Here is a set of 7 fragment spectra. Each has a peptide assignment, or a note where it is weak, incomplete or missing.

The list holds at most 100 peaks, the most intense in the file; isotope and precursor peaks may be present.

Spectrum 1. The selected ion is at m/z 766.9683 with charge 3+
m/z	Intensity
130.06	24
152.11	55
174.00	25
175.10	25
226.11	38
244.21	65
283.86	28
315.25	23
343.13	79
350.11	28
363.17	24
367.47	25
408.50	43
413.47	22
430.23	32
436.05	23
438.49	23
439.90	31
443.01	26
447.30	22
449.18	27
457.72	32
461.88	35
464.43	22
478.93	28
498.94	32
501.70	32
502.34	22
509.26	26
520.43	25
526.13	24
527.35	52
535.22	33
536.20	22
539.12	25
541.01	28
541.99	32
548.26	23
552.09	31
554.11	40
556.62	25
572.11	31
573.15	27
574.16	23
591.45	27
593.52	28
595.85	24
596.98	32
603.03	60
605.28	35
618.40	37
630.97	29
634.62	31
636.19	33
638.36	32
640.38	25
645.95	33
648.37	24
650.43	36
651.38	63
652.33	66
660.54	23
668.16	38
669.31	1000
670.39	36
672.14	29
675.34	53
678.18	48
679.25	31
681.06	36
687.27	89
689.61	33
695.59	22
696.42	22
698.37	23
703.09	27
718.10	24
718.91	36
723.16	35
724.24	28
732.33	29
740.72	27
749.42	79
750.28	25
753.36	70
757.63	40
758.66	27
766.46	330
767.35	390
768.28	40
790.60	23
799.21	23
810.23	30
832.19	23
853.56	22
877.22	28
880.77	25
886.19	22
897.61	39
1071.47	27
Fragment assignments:
244.21: y2
343.13: b3
753.36: b7
1071.47: b11
Proposed sequence: ERGPSPEGSSSSES[Phospho]S[Phospho]PEHAPK 50%; or ERGPSPEGSSSS[Phospho]ESS[Phospho]PEHAPK 15%; or ERGPSPEGSS[Phospho]SSESS[Phospho]PEHAPK 5%
Same sequence; the site is what is uncertain.

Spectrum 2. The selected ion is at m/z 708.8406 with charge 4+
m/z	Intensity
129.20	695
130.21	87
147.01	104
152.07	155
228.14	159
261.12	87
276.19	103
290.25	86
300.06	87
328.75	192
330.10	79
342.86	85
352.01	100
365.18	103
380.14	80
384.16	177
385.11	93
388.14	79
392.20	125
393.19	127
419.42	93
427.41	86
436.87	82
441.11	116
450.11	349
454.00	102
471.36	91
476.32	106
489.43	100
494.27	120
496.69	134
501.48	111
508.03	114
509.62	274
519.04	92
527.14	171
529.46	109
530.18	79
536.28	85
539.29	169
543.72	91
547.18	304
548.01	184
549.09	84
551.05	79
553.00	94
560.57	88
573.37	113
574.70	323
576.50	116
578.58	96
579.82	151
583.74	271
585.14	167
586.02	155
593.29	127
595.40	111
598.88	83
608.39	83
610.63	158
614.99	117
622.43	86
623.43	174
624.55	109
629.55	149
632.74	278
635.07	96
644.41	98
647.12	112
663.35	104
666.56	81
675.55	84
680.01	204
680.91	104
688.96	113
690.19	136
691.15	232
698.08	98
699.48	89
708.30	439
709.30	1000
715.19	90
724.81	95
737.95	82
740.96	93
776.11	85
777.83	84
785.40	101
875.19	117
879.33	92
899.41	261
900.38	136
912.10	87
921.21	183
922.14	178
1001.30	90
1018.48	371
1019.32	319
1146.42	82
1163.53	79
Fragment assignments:
147.01: y1
261.12: y2
921.21: y8
1018.48: y9
509.62: y9++
1146.42: y10
680.01: y12++
547.18: b5
342.86: b6++
393.19: b7++
899.41: b8
450.11: b8++
737.95: b13++
583.74: b11-H3PO4++
688.96: b13-H3PO4++
129.20: a1 or y1-H2O
900.38: b8 isotope
Proposed sequence: RTSSDHTNPTS[Phospho]PLLVKPSDLSEENK 95%; or RTSSDHTNPT[Phospho]SPLLVKPSDLSEENK 5%
Same sequence; the site is what is uncertain.
Elemental formula: C115H191N34O47P; Source protein: RalBP1-associated Eps domain-containing protein 1 (Reps1, O54916); Residues: 472-496; Species: Mus musculus; Stretches of unproven order: R1-D5, P9-L13, L14-V15, S18-E23

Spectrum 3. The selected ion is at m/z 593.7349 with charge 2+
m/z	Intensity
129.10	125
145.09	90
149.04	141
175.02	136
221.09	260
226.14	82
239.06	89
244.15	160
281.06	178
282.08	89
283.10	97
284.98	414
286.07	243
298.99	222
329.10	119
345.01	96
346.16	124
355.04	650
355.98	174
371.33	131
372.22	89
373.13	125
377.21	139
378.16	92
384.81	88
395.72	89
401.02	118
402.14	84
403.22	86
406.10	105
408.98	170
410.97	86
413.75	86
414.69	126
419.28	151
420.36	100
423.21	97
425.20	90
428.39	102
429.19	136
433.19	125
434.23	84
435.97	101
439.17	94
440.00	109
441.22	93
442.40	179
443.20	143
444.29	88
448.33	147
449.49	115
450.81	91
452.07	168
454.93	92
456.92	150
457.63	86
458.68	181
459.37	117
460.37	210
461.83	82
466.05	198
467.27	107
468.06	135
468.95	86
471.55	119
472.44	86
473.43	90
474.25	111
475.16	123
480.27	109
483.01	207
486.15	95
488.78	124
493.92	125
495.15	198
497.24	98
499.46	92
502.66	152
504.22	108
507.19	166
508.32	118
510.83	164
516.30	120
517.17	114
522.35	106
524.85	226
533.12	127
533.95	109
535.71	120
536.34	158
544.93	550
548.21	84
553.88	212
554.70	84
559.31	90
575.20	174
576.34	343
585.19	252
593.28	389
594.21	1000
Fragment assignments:
244.15: y2
145.09: a2
544.93: parent-H3PO4++
Proposed sequence: GDGSDSKES[Phospho]PK 80%; or GDGSDS[Phospho]KESPK 15%
Same sequence; the site is what is uncertain.
Source protein: La-related protein 1 (Larp1, Q6ZQ58); Residues: 185-195; Species: Mus musculus

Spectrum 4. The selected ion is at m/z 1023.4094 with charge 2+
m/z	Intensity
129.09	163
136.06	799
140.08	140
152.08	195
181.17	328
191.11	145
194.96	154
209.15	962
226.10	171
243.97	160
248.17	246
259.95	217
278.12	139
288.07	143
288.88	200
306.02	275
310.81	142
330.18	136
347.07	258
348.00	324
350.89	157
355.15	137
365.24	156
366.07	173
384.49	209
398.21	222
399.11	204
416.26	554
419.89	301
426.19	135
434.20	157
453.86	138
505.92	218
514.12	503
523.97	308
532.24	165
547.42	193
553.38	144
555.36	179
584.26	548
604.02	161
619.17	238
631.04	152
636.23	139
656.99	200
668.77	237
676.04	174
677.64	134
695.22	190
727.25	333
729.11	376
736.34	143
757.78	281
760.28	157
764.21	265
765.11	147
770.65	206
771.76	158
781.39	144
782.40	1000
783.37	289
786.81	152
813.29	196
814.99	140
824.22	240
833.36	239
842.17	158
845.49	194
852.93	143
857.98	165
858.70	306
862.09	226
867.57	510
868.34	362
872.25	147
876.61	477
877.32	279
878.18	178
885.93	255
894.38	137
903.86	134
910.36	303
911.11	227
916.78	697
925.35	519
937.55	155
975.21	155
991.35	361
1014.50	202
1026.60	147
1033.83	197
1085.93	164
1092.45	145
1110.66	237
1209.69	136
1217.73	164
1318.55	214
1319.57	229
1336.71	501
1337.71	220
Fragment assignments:
416.26: y4
584.26: y6
782.40: y8
910.36: y9
1110.66: y11
1336.71: y13
209.15: b2
398.21: y4-H2O
191.11: b2-H2O
278.12: b3-H3PO4
925.35: b8-H3PO4
181.17: a2
348.00: a3
1014.50: parent-H2O++
783.37: y8 isotope
1337.71: y13 isotope
Proposed sequence: HAS[Phospho]S[Phospho]S[Phospho]PESLKPTPAPGSR 65%; or HAS[Phospho]SS[Phospho]PES[Phospho]LKPTPAPGSR 15%; or HASS[Phospho]S[Phospho]PES[Phospho]LKPTPAPGSR 10%
Same sequence; the site is what is uncertain.
Source protein: Serine/arginine repetitive matrix protein 2 (Srrm2, Q8BTI8); Residues: 431-448; Species: Mus musculus

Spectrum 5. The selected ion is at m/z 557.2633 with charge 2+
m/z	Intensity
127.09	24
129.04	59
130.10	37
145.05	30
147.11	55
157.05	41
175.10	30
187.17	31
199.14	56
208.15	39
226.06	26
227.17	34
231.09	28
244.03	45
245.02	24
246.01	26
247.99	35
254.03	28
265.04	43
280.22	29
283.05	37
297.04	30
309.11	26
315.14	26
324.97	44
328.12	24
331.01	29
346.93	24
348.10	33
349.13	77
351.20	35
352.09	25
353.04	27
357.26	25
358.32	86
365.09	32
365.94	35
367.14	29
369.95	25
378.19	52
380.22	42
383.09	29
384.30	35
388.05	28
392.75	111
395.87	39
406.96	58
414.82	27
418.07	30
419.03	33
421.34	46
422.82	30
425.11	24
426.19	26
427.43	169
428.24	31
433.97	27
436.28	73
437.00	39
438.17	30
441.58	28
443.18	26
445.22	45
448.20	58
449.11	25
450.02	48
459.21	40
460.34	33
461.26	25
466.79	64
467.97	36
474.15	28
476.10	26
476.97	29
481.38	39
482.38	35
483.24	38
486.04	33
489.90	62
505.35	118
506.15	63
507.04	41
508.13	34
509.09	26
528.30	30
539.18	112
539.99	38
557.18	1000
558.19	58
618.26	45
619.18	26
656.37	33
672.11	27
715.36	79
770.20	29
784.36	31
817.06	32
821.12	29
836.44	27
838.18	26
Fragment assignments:
147.11: y1
349.13: y3
448.20: y4
505.35: y5
618.26: y6
715.36: y7
358.32: y7++
145.05: b2
129.04: y1-H2O
231.09: y2-NH3
784.36: y8-H3PO4
392.75: y8-H3PO4++
436.28: y9-H3PO4++
Proposed sequence: GSSS[Phospho]PLGVTTK 90%; or GSS[Phospho]SPLGVTTK 5%
Same sequence; the site is what is uncertain.
Elemental formula: C43H77N12O20P; Source protein: Zinc finger protein 516 (Znf516, Q7TSH3); Residues: 842-852; Species: Mus musculus; Stretches of unproven order: G1-S2, S3-S4

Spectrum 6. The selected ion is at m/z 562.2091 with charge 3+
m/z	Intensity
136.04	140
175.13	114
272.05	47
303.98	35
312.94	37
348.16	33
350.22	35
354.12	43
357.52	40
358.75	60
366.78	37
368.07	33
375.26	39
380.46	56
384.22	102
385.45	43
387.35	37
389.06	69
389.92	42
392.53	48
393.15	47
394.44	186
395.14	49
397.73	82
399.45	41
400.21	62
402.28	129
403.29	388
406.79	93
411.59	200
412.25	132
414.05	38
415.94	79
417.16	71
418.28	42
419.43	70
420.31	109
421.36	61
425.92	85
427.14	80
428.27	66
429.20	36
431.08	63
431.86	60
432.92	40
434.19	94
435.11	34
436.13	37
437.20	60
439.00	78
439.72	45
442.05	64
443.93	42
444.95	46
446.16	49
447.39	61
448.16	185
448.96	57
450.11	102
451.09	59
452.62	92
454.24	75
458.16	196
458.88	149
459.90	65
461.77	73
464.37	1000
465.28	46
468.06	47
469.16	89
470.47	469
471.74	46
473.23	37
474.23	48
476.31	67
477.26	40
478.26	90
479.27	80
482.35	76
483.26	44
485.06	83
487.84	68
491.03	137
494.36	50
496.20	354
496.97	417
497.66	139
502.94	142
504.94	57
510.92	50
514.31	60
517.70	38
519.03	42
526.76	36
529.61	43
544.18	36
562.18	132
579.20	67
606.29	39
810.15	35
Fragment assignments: no ion series assigned
Proposed sequence: no confident match

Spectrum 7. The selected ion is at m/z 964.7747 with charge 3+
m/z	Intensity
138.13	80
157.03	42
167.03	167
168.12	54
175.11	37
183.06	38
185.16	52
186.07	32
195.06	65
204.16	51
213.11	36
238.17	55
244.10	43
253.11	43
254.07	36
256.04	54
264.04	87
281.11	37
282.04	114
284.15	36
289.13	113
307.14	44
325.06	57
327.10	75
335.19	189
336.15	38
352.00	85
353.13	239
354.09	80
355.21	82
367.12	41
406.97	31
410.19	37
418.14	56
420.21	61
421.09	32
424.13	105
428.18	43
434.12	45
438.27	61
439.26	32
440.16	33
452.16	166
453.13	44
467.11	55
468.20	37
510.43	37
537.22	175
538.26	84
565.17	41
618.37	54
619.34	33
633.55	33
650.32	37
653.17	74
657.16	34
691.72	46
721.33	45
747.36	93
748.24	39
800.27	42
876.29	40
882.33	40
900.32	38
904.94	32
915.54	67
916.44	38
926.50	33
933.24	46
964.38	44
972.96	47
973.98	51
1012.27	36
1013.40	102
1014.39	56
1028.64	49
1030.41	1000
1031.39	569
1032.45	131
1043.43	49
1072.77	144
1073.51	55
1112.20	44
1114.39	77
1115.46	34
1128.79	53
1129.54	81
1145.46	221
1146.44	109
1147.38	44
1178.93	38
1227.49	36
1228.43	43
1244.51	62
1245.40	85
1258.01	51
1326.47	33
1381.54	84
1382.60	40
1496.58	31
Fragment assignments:
175.11: y1
289.13: y2
418.14: y3
618.37: y5
747.36: y6
876.29: y7
1030.41: y9
1145.46: y10
1244.51: y11
1381.54: y12
1496.58: y13
972.96: y17++
281.11: b2
157.03: y1-H2O
1013.40: y9-NH3
1227.49: y11-NH3
183.06: b2-H3PO4
264.04: b2-NH3
367.12: b4-H3PO4
438.27: b5-H3PO4
537.22: b6-H3PO4
650.32: b7-H3PO4
721.33: b8-H3PO4
882.33: b17-H3PO4++
253.11: a2
1072.77: y19++ or b20++
538.26: b6-H3PO4 isotope
1014.39: y9-NH3 isotope
1031.39: y9 isotope
1146.44: y10 isotope
1382.60: y12 isotope
Proposed sequence: LS[Phospho]PSAVLAQDFSVDHVDPGEETVENR with an M+1 precursor 85%; or LSPS[Phospho]AVLAQDFSVDHVDPGEETVENR with an M+1 precursor 10%
Same sequence; the site is what is uncertain.
Elemental formula: C120H188N33O48P; Source protein: Sperm-associated antigen 5 (Spag5, Q7TME2); Residues: 228-253; Species: Mus musculus; Stretches of unproven order: L1-S2, P3-Q9, D10-V13, P18-G19, T22-V23

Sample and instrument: The sample was sourced from Mus musculus. Run on Orbitrap Fusion Lumos. Expect fragment mass errors of up to 0.5 m/z.